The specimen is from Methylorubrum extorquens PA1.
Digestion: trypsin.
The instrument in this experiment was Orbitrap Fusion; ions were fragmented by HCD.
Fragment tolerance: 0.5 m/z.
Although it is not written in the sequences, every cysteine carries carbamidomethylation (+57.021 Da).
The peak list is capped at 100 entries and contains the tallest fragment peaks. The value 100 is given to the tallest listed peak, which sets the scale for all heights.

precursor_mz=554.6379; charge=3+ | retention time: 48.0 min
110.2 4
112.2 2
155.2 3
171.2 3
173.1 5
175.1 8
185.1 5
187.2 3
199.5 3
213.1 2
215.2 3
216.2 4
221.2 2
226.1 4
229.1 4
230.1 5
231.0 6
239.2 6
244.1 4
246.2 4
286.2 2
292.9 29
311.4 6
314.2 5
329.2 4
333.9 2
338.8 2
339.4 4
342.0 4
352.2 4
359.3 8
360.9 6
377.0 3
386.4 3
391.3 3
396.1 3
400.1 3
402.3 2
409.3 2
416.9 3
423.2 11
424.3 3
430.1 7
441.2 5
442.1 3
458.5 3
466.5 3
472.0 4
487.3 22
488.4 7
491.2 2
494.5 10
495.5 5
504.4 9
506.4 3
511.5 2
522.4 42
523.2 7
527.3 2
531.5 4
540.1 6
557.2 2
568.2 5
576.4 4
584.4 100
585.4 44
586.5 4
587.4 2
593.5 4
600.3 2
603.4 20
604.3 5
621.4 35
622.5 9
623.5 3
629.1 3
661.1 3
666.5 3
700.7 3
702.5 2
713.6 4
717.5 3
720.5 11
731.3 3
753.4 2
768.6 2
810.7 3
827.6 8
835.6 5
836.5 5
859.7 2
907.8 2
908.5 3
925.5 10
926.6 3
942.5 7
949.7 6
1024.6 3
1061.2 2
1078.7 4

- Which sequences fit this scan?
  {"HTLAVVVDNEPGALAR": "99%"}

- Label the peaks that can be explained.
  584.4: y6, 585.4: y6 iso1, 522.4: b5, 621.4: b6, 292.9: y6++, 487.3: y5, 603.4: b6-H2O, 720.5: b7, 423.2: b4, 494.5: a5, 925.5: y9-NH3, 622.5: b6 iso1, 504.4: b5-H2O, 827.6: y8, 359.3: y3, 523.2: b5 iso1, 488.4: y5 iso1, 942.5: y9, 239.2: b2, 949.7: b9, 604.3: b6-H2O iso1, 835.6: b8, 1078.7: b10, 246.2: y2, 352.2: b3, 926.6: y9-NH3 iso1, 424.3: b4 iso1, 221.2: b2-H2O, 702.5: b7-H2O

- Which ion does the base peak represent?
  Identity of m/z 584.4: y6 - the last 6 residues (PGALAR), charge 1+.